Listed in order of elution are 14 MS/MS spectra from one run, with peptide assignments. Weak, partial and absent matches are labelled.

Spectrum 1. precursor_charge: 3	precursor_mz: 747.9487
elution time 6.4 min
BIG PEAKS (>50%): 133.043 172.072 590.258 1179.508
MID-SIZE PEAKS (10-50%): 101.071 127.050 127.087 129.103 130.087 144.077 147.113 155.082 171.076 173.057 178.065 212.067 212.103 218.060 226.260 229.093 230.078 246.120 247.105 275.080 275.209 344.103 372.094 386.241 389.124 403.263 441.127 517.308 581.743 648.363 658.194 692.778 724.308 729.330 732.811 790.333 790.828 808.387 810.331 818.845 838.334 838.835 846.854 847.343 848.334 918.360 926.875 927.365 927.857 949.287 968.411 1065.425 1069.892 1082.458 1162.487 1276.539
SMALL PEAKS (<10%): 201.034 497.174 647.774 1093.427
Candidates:
  NGGC(cam)C(cam)GGN(deam)GNNPNC(cam)C(cam)MNQKK, 0.95
Ions assigned: 101.07 = imm. Q | 129.10 = y1-H2O | 130.09 = y1-NH3 | 133.04 = imm. C(cam) | 144.08 = a2 | 147.11 = y1 | 172.07 = b2 | 173.06 = int(GN(deam)) | 212.07 = b3-NH3 | 212.10 = int(NP) | 218.06 = int(GC(cam)) | 229.09 = b3 | 230.08 = int(GGN(deam)) | 275.08 = int(NC(cam)) | 275.21 = y2 | 372.09 = b4-NH3 | 386.24 = y3-NH3 | 389.12 = b4 | 403.26 = y3 | 517.31 = y4 | 581.74 = y9-NH3²⁺ | 590.26 = y9²⁺ | 724.31 = y12-NH3²⁺ | 732.81 = y12²⁺ | 790.33 = y13²⁺ | 790.83 = y13²⁺ 13C | 808.39 = y6 | 810.33 = y14-NH3²⁺ | 818.85 = y14²⁺ | 838.84 = y15-NH3²⁺ | 847.34 = y15²⁺ | 927.37 = y16²⁺ | 949.29 = b10 | 968.41 = y7 | 1065.43 = y8-NH3 | 1082.46 = y8 | 1162.49 = y9-NH3 | 1179.51 = y9 | 1276.54 = y10-NH3

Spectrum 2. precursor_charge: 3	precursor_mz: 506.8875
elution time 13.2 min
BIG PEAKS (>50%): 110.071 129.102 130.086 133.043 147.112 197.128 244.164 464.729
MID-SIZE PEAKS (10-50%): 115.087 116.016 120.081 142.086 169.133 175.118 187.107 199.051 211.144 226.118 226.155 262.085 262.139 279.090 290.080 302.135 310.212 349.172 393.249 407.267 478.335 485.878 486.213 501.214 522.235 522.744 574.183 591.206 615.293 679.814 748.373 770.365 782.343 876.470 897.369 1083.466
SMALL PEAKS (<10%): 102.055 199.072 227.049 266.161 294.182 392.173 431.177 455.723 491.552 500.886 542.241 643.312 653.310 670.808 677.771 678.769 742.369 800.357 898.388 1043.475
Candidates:
  C(cam)EK(cm)DERFFSDK, 0.75
  something unlisted, 0.25
Ions assigned: 102.06 = imm. E | 120.08 = imm. F | 129.10 = y1-H2O | 130.09 = y1-NH3 | 133.04 = a1 | 147.11 = y1 | 262.09 = a2 | 262.14 = y2 | 290.08 = b2 | 302.14 = int(K(cm)D) | 349.17 = y3 | 431.18 = int(EK(cm)D) | 455.72 = y7-H2O²⁺ | 464.73 = y7²⁺ | 500.89 = parent-H2O³⁺ | 501.21 = parent-NH3³⁺ | 574.18 = b4-NH3 | 591.21 = b4 | 615.29 = y9²⁺ | 643.31 = y5 | 670.81 = y10-H2O²⁺ | 677.77 = b10-H2O²⁺ | 679.81 = y10²⁺ | 1043.48 = y8

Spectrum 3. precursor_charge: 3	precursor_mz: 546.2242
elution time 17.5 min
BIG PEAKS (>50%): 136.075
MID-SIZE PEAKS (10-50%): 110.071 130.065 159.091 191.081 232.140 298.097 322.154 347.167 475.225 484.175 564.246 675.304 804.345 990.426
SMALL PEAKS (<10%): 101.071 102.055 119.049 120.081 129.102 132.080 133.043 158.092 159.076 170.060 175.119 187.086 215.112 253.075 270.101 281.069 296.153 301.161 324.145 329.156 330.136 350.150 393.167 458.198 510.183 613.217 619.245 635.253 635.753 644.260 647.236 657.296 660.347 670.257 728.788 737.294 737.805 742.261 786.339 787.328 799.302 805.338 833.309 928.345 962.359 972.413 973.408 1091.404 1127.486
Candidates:
  YWC(cam)HWEEAQN(deam)GR, 0.99
Ions assigned: 101.07 = imm. Q | 102.06 = imm. E | 110.07 = imm. H | 133.04 = imm. C(cam) | 136.08 = imm. Y | 158.09 = y1-NH3 | 159.09 = imm. W | 175.12 = y1 | 215.11 = y2-NH3 | 232.14 = y2 | 270.10 = int(C(cam)H-CO) | 298.10 = int(C(cam)H) | 322.15 = a2 | 324.15 = int(HW) | 329.16 = y3-H2O | 330.14 = y3-NH3 | 347.17 = y3 | 350.15 = b2 | 458.20 = y4-NH3 | 475.23 = y4 | 484.18 = int(WC(cam)H) | 510.18 = b3 | 564.25 = y9²⁺ | 613.22 = int(C(cam)HWE) | 619.25 = a4 | 635.25 = y10-H2O²⁺ | 635.75 = y10-NH3²⁺ | 644.26 = y10²⁺ | 647.24 = b4 | 657.30 = y6-H2O | 670.26 = int(WC(cam)HW) | 675.30 = y6 | 728.79 = y11-NH3²⁺ | 737.29 = y11²⁺ | 786.34 = y7-H2O | 787.33 = y7-NH3 | 804.35 = y7 | 833.31 = b5 | 962.36 = b6 | 972.41 = y8-H2O | 973.41 = y8-NH3 | 990.43 = y8 | 1091.40 = b7 | 1127.49 = y9

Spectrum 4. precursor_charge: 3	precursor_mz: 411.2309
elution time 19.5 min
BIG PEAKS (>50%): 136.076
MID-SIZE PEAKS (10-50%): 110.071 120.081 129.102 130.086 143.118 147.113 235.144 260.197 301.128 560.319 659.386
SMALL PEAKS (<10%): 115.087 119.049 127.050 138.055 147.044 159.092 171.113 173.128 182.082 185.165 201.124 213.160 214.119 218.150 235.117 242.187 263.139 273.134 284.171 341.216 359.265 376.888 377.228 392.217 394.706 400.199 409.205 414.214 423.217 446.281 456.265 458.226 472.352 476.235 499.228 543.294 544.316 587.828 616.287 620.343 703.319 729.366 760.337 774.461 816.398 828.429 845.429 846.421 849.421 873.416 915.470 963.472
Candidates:
  GDTS(-h2o)RFNLVLK, 0.35
  GDT(-h2o)SRFNLVLK, 0.30
  GD(-h2o)TSRFNLVLK, 0.20
Localization is not certain.
Ions assigned (first sequence): 120.08 = imm. F | 129.10 = y1-H2O | 130.09 = y1-NH3 | 147.11 = y1 | 242.19 = y2-H2O | 260.20 = y2 | 359.27 = y3 | 472.35 = y4 | 499.23 = b5 | 543.29 = b10²⁺ | 587.83 = y10²⁺ | 760.34 = b7 | 845.43 = a8 | 873.42 = b8

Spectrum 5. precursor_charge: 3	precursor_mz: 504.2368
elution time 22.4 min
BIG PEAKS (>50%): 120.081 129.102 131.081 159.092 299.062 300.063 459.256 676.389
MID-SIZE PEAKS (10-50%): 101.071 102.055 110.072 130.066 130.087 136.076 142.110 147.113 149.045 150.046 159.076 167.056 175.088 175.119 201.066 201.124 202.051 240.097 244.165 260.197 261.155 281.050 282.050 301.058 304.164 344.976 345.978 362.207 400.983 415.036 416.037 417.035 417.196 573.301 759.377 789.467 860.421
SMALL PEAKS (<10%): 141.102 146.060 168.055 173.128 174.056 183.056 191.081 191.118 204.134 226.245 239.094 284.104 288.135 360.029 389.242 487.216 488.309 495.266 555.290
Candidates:
  SAEGASFTWNPTGGK at M+1, 0.99
Ions assigned: 102.06 = imm. E | 120.08 = imm. F | 129.10 = y1-H2O | 130.09 = y1-NH3 | 131.08 = y3²⁺ | 147.11 = y1 | 159.08 = b2 | 159.09 = imm. W | 204.13 = y2 | 261.16 = y3 | 362.21 = y4 | 459.26 = y5 | 555.29 = y6-H2O | 573.30 = y6 | 759.38 = y7 | 860.42 = y8

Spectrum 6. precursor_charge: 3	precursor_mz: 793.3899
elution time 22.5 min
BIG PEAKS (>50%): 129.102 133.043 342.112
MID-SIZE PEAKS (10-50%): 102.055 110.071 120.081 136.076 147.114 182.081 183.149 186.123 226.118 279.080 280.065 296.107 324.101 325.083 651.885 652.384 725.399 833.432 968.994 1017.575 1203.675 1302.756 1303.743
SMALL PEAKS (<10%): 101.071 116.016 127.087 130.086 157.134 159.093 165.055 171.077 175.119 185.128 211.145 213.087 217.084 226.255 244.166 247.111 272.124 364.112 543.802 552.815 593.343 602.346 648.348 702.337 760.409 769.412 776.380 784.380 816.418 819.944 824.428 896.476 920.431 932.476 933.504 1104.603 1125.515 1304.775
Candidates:
  LAGKPTHVNVSVVM(ox)SEVDGVC(cam)Y at M+1, 0.90
Ions assigned: 102.06 = imm. E | 110.07 = imm. H | 133.04 = imm. C(cam) | 136.08 = imm. Y | 157.13 = a2 | 182.08 = y1 | 185.13 = b2 | 272.12 = int(VDG) | 324.10 = y2-H2O | 342.11 = y2 | 543.80 = b11-H2O²⁺ | 552.82 = b11²⁺ | 593.34 = b12-H2O²⁺ | 602.35 = b12²⁺ | 648.35 = int(PTHVNV) | 651.89 = b13²⁺ | 652.38 = b13²⁺ 13C | 725.40 = b14²⁺ | 760.41 = b15-NH3²⁺ | 824.43 = b16-H2O²⁺ | 833.43 = b16²⁺ | 968.99 = b19²⁺ | 1017.58 = b10 | 1104.60 = b11 | 1203.68 = b12 | 1302.76 = b13

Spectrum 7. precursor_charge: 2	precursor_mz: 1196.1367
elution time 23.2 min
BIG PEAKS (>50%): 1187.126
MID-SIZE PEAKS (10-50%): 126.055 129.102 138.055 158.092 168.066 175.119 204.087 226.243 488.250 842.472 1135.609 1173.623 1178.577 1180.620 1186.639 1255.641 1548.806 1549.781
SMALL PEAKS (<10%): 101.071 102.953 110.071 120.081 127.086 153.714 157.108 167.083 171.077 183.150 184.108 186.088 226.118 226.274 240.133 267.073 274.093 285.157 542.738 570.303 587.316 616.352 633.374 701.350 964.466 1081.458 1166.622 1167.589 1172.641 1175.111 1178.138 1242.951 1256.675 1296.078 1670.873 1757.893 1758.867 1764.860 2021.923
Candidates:
  RIVSGISEGQVETVQSSPITFR at M+1, 0.85
  something unlisted, 0.15
Ions assigned: 101.07 = imm. Q | 120.08 = imm. F | 157.11 = y1-H2O | 158.09 = y1-NH3 | 175.12 = y1 | 186.09 = int(GQ) | 285.16 = int(GQV) | 616.35 = y5-NH3 | 633.37 = y5 | 842.47 = b8 | 1135.61 = y10 | 1186.64 = parent-H2O²⁺ | 1187.13 = parent-NH3²⁺ | 1255.64 = b12 | 1548.81 = y14 | 1670.87 = b16 | 1757.89 = b17 | 1764.86 = y16

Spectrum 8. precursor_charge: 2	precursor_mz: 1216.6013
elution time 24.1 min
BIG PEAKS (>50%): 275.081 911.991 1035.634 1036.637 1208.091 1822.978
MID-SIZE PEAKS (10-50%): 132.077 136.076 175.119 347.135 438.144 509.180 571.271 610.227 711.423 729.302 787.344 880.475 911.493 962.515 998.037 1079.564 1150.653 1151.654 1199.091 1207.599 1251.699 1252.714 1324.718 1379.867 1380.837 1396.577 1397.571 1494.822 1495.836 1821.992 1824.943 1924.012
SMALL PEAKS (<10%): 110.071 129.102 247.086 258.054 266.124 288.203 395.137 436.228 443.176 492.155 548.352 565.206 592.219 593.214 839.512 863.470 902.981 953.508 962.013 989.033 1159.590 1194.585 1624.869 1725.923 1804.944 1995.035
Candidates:
  NC(cam)YATPTEDKTDPVKYFIIR at M+1, 0.99
Ions assigned: 136.08 = imm. Y | 175.12 = y1 | 247.09 = a2 | 258.05 = b2-NH3 | 275.08 = b2 | 288.20 = y2 | 395.14 = int(C(cam)YA) | 438.14 = b3 | 443.18 = int(PTED) | 492.16 = b4-NH3 | 509.18 = b4 | 548.35 = y4 | 571.27 = int(PTEDK) | 592.22 = b5-H2O | 610.23 = b5 | 711.42 = y5 | 839.51 = y6 | 902.98 = y15-NH3²⁺ | 911.49 = y15²⁺ | 911.99 = y15²⁺ 13C | 953.51 = y16-NH3²⁺ | 962.01 = y16²⁺ | 962.52 = y16²⁺ 13C | 989.03 = y17-NH3²⁺ | 1035.63 = y8 | 1036.64 = y8 13C | 1150.65 = y9 | 1151.65 = y9 13C | 1207.60 = parent-NH3²⁺ | 1208.09 = parent-NH3²⁺ 13C | 1251.70 = y10 | 1396.58 = b12 | 1397.57 = b12 13C | 1494.82 = y12 | 1495.84 = y12 13C | 1804.94 = y15-NH3 | 1821.99 = y15

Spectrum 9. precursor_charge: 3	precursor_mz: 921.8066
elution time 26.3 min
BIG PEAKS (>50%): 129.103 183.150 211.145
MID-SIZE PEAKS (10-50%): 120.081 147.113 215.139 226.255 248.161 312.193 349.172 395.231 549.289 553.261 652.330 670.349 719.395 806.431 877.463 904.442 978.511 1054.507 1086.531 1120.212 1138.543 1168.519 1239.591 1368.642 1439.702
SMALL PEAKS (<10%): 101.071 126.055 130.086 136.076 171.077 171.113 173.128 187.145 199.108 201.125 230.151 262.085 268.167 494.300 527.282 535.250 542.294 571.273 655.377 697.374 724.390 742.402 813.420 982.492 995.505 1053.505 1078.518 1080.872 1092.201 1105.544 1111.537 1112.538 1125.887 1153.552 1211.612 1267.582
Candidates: unassigned

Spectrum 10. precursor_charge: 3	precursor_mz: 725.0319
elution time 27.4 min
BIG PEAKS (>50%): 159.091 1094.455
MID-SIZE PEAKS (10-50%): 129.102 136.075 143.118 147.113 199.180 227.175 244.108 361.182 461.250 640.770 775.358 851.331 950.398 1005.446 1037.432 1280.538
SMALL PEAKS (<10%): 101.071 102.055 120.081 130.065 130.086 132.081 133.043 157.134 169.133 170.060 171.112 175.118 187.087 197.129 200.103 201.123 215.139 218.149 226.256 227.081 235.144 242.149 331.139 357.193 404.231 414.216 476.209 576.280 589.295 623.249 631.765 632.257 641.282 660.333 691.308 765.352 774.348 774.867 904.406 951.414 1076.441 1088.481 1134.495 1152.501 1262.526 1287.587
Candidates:
  LEVLHKGIWGSVC(cam)DDGWAK at M+3, 0.99
Ions assigned: 102.06 = imm. E | 129.10 = y1-H2O | 130.09 = y1-NH3 | 133.04 = imm. C(cam) | 143.12 = int(GI-CO) | 147.11 = y1 | 159.09 = imm. W | 171.11 = int(GI) | 201.12 = y2-NH3 | 215.14 = a2 | 218.15 = y2 | 244.11 = int(WG) | 331.14 = int(WGS) | 357.19 = int(GIW) | 404.23 = y3 | 414.22 = int(GIWG) | 461.25 = y4 | 576.28 = y5 | 631.77 = y11-H2O²⁺ | 632.26 = y11-NH3²⁺ | 640.77 = y11²⁺ | 691.31 = y6 | 851.33 = y7 | 950.40 = y8 | 1037.43 = y9 | 1076.44 = y10-H2O | 1094.46 = y10 | 1262.53 = y11-H2O | 1280.54 = y11
Probable second peptide in the scan: ILLQGTPVAQM(ox)TEDAIDGER/3 at m/z 725.03, with 175.12 = y1 | 227.18 = b2 | 361.18 = y3 | 476.21 = y4 | 589.30 = y5 | 660.33 = y6 | 775.36 = y7 | 1005.45 = y9

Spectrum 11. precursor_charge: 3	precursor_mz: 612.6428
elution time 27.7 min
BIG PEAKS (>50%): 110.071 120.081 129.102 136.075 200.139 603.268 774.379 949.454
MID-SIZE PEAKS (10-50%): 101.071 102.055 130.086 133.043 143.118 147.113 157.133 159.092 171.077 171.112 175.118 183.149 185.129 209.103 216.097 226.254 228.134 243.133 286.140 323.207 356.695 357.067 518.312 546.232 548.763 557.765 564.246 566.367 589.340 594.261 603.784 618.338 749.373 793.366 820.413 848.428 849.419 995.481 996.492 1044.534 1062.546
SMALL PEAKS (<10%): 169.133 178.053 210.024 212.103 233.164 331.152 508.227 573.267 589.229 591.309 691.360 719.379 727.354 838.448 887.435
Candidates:
  KC(cam)STSPLLEAC(cam)AFLT(-h2o)R, 0.85
  something unlisted, 0.15
Ions assigned: 102.06 = imm. E | 120.08 = imm. F | 133.04 = imm. C(cam) | 175.12 = y1 | 286.14 = int(TSP) | 331.15 = b6²⁺ | 518.31 = y4 | 546.23 = b5-H2O | 564.25 = b5 | 589.34 = y5 | 749.37 = y6 | 774.38 = b7 | 820.41 = y7 | 949.45 = y8 | 1044.53 = y9-H2O | 1062.55 = y9

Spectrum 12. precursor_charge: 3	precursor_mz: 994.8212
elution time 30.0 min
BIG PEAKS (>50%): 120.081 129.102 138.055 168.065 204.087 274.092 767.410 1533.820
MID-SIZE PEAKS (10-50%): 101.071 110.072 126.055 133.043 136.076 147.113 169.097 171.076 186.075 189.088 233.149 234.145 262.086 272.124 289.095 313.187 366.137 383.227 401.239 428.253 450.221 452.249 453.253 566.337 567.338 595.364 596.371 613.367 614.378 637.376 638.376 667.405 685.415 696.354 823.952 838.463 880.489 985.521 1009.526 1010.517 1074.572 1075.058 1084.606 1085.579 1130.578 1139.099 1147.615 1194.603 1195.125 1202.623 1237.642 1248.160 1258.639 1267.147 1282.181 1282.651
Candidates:
  STTC(cam)Q(deam)QQMQELLPAKDIEALFVSESK, 0.35
  STTC(cam)QQQ(deam)MQELLPAKDIEALFVSESK, 0.25
  STTC(cam)QQQMQ(deam)ELLPAKDIEALFVSESK, 0.20
  STTC(cam)QQQMQELLPAKDIEALFVSESK at M+1, 0.10
Ions assigned (first sequence): 101.07 = imm. Q | 120.08 = imm. F | 129.10 = y1-H2O | 133.04 = imm. C(cam) | 147.11 = y1 | 171.08 = b2-H2O | 189.09 = b2 | 234.15 = y2 | 272.12 = b3-H2O | 428.25 = int(AKDI) | 450.22 = y4 | 696.35 = y6 | 767.41 = y14²⁺ | 823.95 = y15²⁺ | 880.49 = y8 | 1009.53 = y9 | 1074.57 = y19²⁺ | 1202.62 = y21²⁺ | 1237.64 = y11 | 1258.64 = y22-NH3²⁺ | 1267.15 = y22²⁺ | 1533.82 = y14

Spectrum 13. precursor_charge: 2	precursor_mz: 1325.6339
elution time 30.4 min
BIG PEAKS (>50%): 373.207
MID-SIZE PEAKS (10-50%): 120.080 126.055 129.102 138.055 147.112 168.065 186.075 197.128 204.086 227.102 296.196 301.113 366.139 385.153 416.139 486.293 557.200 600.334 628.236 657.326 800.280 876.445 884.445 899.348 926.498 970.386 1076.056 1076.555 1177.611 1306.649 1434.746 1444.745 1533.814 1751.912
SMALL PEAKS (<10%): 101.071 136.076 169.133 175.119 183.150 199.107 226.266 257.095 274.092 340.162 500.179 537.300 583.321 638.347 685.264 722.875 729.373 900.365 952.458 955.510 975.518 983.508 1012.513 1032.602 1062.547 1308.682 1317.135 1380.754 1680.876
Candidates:
  C(pyrocam)LQDGAGDVAFVKETTVFENLPEK, 0.75
  something unlisted, 0.25
Ions assigned: 101.07 = imm. Q | 120.08 = imm. F | 129.10 = y1-H2O | 147.11 = y1 | 199.11 = int(PE-CO) | 227.10 = int(PE) | 257.10 = b2 | 301.11 = int(QDG) | 373.21 = y3 | 385.15 = b3 | 486.29 = y4 | 500.18 = b4 | 557.20 = b5 | 600.33 = y5 | 628.24 = b6 | 685.26 = b7 | 729.37 = y6 | 800.28 = b8 | 876.45 = y7 | 899.35 = b9 | 952.46 = b18-H2O²⁺ | 970.39 = b10 | 975.52 = y8 | 983.51 = y17²⁺ | 1076.06 = y20²⁺ | 1076.56 = y9 | 1177.61 = y10 | 1306.65 = y11 | 1317.14 = parent-NH3²⁺ | 1434.75 = y12 | 1533.81 = y13 | 1680.88 = y14 | 1751.91 = y15

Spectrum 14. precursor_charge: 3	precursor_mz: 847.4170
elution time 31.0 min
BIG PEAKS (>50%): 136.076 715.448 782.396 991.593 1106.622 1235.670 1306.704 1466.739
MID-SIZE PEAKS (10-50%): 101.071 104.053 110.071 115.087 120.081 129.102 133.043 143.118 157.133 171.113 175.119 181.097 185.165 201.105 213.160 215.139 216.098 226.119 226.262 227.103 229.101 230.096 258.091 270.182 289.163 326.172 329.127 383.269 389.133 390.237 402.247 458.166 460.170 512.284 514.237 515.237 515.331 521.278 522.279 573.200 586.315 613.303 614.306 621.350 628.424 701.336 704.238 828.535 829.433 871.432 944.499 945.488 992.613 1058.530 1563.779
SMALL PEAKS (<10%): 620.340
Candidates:
  LSGMKT(ph)LESQ(deam)LTPQAVERWQR at M+1, 0.15
  LSGMKT(ph)LESQLTPQAVERWQ(deam)R at M+1, 0.10
  LSGMKT(ph)LESQLTPQ(deam)AVERWQR at M+1, 0.05
  something unlisted, 0.70
Ions assigned (first sequence): 101.07 = imm. Q | 104.05 = imm. M | 175.12 = y1 | 514.24 = b9²⁺ | 586.32 = b11-H3PO4²⁺ | 944.50 = y7 | 1058.53 = b10-H3PO4

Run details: The proteins were cleaved with trypsin. Tandem mass spectra were obtained on Orbitrap Exploris 480.